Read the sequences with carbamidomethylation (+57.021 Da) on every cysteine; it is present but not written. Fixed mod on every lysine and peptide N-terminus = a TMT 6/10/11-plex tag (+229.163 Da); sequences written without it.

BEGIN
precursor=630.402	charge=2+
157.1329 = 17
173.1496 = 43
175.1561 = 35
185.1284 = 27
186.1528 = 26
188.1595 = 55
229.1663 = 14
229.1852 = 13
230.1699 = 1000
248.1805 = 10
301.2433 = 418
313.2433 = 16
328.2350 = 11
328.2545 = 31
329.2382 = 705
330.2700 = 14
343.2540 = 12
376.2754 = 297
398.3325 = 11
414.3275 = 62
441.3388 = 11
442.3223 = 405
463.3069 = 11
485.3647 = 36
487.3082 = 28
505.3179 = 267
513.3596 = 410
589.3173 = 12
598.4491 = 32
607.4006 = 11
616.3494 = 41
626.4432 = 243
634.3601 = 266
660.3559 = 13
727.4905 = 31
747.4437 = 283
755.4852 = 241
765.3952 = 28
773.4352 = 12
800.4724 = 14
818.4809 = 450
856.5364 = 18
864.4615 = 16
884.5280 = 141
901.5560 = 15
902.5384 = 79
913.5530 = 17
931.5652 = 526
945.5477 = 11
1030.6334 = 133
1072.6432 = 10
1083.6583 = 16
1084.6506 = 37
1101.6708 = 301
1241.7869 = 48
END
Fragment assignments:
157.13: int(IA-CO)
185.13: int(IA)
230.17: intact tag
301.24: a1
329.24: b1
376.28: y1
414.33: a2
442.32: b2
485.36: a3
487.31: y2-H2O
505.32: y2
513.36: b3
598.45: a4
616.35: y3-H2O
626.44: b4
634.36: y3
727.49: a5
747.44: y4
755.49: b5
800.47: y5-H2O
818.48: y5
856.54: a6
884.53: b6
913.55: y6-H2O
931.57: y6
ID: VIALEEK
Est. probability: 99%
PTMs: only the fixed ones | Formula: C52[13C]8H104N10[15N]2O16 | Theoretical neutral mass: 1258.7902 Da | Intensity explained: 85% | Cleavages seen: 6 of 6 | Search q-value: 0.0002 | Protein match: Protein translocase subunit SecA 1 (secA1, Q99VM2) | Location: 25-31 | Precursor neutral mass: 1258.789 Da

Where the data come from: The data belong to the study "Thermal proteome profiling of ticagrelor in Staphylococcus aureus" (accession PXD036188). Taxonomy: Staphylococcus aureus. Recorded for this sample: tmt mix: ticagrelor doses and temperatures (2D thermal proteome profiling). The proteins were cleaved with trypsin. Spectra were acquired on Q Exactive.